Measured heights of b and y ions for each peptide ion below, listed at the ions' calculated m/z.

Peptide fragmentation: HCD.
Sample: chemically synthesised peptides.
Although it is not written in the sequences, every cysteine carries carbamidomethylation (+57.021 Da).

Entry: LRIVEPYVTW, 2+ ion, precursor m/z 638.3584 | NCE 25
970.572|100% b8
306.145|79% y2
1071.620|45% b9
205.097|36% y1
871.504|32% b7
536.313|21% b9++
611.388|19% b5
485.790|12% b8++
665.329|8% y5
354.724|4% b6++
436.255|4% b7++
482.345|4% b4
405.213|3% y3
708.440|3% b6
794.372|1% y6

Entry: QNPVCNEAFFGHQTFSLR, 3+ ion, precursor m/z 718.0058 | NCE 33
945.490|100% y8
857.394|75% y14++
1092.558|69% y9
751.410|66% y6
623.351|59% y5
175.119|56% y1
243.109|48% b2
955.454|40% y16++
1239.627|38% y10
888.469|35% y7
655.836|31% y11++
444.738|29% y7++
777.378|27% y13++
1310.664|25% y11
375.235|23% y3
522.303|21% y4
473.249|19% y8++
546.783|19% y9++
720.357|17% y12++
906.928|17% y15++
620.317|16% y10++
288.203|7% y2
340.162|7% b3
439.230|4% b4
1439.707|4% y12
1553.750|3% y13

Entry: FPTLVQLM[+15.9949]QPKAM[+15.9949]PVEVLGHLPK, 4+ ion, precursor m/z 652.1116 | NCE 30
892.525|100% y8
759.396|94% b13++
244.166|56% y2
551.330|56% y5
664.414|56% y6
686.387|50% b6
763.482|44% y7
685.879|38% b12++
245.128|28% b2
799.471|25% b7
147.113|22% y1
558.329|22% b5
921.978|22% b16++
716.395|19% y19+++
766.437|19% y14++
960.526|19% y17++
1074.565|19% b9
382.245|16% y7++
750.399|16% b20+++
820.445|16% b22+++
857.457|16% b15++
903.984|16% y16++
332.711|12% y6++
346.176|12% b3
459.260|12% b4
650.360|12% b11++
683.373|12% y18+++
754.090|12% y20+++
357.250|9% y3
446.766|9% y8++
544.827|9% y10++
788.094|9% b21+++
946.507|9% b8
971.512|9% b17++
1024.555|9% y18++
276.169|6% y5++
298.180|6% y8+++
653.863|6% y12++
807.923|6% b14++
1056.565|6% b19++

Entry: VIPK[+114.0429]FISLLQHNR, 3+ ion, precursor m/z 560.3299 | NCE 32
733.915|100% y11++
554.279|23% y4
1127.632|22% y9
867.480|19% y7
426.221|15% y3
667.363|15% y5
213.160|11% b2
685.389|11% y10++
980.564|10% y8
780.448|7% y6
175.119|6% y1
289.162|6% y2
334.185|4% y5++
213.614|3% y3++
564.320|3% y9++
277.643|2% y4++
434.243|2% y7++
790.457|2% y12++
1369.770|2% y10

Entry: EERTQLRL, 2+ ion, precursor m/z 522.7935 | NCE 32
458.272|100% y7++
457.246|67% b7++
393.751|30% y6++
630.393|26% y5
757.384|16% b6
644.300|14% b5
529.346|13% y4
401.287|11% y3
288.203|9% y2
132.102|8% y1
415.194|7% b3
259.092|4% b2
516.241|4% b4
322.654|2% b5++

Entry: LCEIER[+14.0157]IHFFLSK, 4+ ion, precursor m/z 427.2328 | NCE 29
652.380|100% y10++
531.613|99% y12+++
234.145|61% y2
595.838|49% y9++
641.366|39% y5
716.901|36% y11++
147.113|35% y1
347.229|34% y3
494.297|28% y4
478.270|25% y11+++
533.279|24% b8++
606.813|18% b9++
815.408|17% b6
274.122|10% b2
389.716|10% y6++
403.165|10% b3
435.256|10% y10+++
680.348|10% b10++
408.208|7% b6++

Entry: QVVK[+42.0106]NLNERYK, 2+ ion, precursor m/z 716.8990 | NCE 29
1205.664|100% y9
1106.595|98% y8
936.490|94% y7
603.336|73% y9++
228.134|60% b2
709.363|48% y5
553.801|45% y8++
822.447|37% y6
643.846|32% b10++
327.203|24% b3
466.277|22% y3
310.176|20% y2
595.320|19% y4
652.870|17% y10++
147.113|10% y1
497.308|6% b4
1286.685|3% b10
562.315|2% b9++
611.351|2% b5
1123.622|2% b9

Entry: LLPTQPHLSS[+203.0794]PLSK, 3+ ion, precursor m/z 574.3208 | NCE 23
747.894|100% y12++
227.175|35% b2
699.367|2% y11++
584.814|1% y9++
648.843|1% y10++
804.436|1% y13++
1168.621|1% y9

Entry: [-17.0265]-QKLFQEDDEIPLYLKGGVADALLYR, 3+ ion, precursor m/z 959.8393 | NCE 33
1034.563|100% y10
635.388|40% y5
824.975|39% y15++
1162.658|36% y11
353.218|34% b3
581.833|30% y11++
240.134|26% b2
1229.568|24% b10
821.452|20% y7
977.541|20% y9
500.287|18% b4
1275.742|17% y12
1648.942|15% y15
1116.484|14% b9
175.119|11% y1
1125.586|9% y20++
719.906|8% y13++
750.414|8% y6
1438.805|8% y13
628.345|7% b5
638.375|7% y12++
338.182|6% y2
920.520|6% y8
451.266|5% y3
757.388|5% b6
872.415|5% b7
881.517|5% y16++
987.442|5% b8
1061.065|5% y19++
1003.552|4% y18++
1189.616|4% y21++
564.350|3% y4
946.038|3% y17++
1263.150|3% y22++
1602.769|3% b13
615.288|2% b10++
663.814|2% b11++
776.448|2% y14++
950.988|2% b16++
1326.621|2% b11
1551.889|2% y14
558.746|1% b9++
1319.692|1% y23++
1715.853|1% b14